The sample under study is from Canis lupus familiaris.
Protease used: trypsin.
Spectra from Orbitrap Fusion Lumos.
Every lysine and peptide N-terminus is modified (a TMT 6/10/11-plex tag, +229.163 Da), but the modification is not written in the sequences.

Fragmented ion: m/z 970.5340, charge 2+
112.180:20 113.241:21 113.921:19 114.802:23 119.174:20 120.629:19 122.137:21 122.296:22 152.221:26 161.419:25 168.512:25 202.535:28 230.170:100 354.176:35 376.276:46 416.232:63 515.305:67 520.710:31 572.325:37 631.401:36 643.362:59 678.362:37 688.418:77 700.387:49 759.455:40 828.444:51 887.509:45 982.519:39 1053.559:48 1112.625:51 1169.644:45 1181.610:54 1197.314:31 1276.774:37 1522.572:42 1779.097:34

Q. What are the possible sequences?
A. GEVGAGAGPGAQAGPSAK
Chance of being right: 99%
Runners-up: none

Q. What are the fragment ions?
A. [(230.17, "cleaved tag"), (354.18, "internal-PGAQ"), (376.28, "y1"), (416.23, "b2"), (515.31, "b3"), (572.33, "b4"), (631.40, "y4"), (643.36, "b5"), (688.42, "y5"), (700.39, "b6"), (759.46, "y6"), (828.44, "b8"), (887.51, "y7"), (982.52, "b10"), (1053.56, "b11"), (1112.63, "y10"), (1169.64, "y11"), (1181.61, "b12")]

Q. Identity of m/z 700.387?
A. The identity of the m/z 700.387 peak is b6: the first 6 residues (GEVGAG), charge 1+.